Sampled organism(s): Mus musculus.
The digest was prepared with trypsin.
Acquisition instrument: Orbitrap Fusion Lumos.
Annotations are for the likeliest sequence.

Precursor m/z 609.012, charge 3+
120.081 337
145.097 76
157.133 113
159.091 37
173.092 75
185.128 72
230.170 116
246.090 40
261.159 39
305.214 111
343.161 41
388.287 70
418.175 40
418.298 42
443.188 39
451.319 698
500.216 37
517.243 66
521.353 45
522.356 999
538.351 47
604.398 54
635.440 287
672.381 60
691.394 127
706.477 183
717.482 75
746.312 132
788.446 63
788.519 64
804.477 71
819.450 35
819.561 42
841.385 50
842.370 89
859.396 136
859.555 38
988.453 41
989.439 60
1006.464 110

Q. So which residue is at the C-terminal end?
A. Residue: lysine (K).

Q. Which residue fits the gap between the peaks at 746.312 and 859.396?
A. The gap is 113.084, which matches leucine or isoleucine (L/I), residue mass 113.084.

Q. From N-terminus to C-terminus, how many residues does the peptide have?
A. Number of residues: 14.

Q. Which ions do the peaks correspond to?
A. y1 +K(tmtpro) = 451.319, y2 +A = 522.356, y3 +I = 635.440, y4 +A = 706.477, y5 +L = 819.561, b2 +TA = 173.092, b4 +MN = 418.175, b5 +V = 517.243, b7 +ND = 746.312, b8 +L = 859.396, b9 +F = 1006.464, b5-NH3 = 500.216, b8-H2O = 841.385, b8-NH3 = 842.370, b9-H2O = 988.453, b9-NH3 = 989.439, a2 = 145.097, internal LA-CO = 157.133, internal LA = 185.128, internal MN = 246.090, internal LF = 261.159, internal NDL = 343.161, internal NVND = 443.188, imm(F) = 120.081, tag ion = 305.214

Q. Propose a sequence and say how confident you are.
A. TAMNVNDLFLAIAK(tmtpro)
Certainty: 99%

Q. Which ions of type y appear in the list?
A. y1, y2, y3, y4 and y5.

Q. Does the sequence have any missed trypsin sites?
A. No, none.